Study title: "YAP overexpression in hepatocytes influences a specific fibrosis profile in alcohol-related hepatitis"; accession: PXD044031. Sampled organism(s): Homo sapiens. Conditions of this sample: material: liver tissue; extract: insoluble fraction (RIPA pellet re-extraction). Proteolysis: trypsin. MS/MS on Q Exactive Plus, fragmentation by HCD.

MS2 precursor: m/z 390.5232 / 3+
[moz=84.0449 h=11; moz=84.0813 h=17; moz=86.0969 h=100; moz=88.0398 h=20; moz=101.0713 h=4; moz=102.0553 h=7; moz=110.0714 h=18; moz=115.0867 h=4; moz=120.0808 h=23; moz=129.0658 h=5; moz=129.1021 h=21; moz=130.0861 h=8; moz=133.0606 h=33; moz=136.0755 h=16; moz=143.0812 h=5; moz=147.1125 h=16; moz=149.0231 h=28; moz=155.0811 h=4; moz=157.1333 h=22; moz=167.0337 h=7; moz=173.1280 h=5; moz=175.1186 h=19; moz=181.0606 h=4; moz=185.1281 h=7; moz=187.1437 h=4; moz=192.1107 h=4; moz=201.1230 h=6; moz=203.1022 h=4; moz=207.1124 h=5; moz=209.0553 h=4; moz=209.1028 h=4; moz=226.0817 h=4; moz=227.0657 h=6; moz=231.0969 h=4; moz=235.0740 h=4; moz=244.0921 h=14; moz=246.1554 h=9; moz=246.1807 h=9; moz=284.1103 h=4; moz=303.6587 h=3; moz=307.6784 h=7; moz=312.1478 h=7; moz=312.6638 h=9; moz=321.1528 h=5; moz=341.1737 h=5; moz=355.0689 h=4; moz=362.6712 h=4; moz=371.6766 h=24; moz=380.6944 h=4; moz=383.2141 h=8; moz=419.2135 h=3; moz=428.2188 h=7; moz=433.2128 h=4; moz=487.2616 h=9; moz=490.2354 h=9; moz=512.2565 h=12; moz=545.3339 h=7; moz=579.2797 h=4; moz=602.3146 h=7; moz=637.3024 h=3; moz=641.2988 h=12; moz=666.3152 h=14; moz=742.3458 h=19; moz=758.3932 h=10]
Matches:
- DQALTEEHAR | 0.99
Mods: none; Chemical formula: C47H76N16O19; Theoretical neutral mass: 1168.5473 Da; Precursor error: +0.4 ppm; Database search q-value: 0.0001; Protein's organism: Homo sapiens; Measured neutral mass: 1168.548 Da; Residues the ladder does not order: D1-Q2, A3-L4
Peak identities:
imm. E-H2O 84.0449
imm. L/I 86.0969
a1 88.0398
imm. Q 101.0713
imm. E 102.0553
imm. H 110.0714
internal AL-CO 157.1333
y1 175.1186
internal AL 185.1281
y3 2+ 192.1107
internal TE-CO 203.1022
internal HA 209.1028
b2-H2O 226.0817
b2-NH3 227.0657
internal TE 231.0969
b2 244.0921
y2 246.1554
y5-H2O 2+ 312.1478
y5 2+ 321.1528
y6-H2O 2+ 362.6712
y6 2+ 371.6766
y3 383.2141
y7-H2O 2+ 419.2135
y4 512.2565
y5 641.2988
y6 742.3458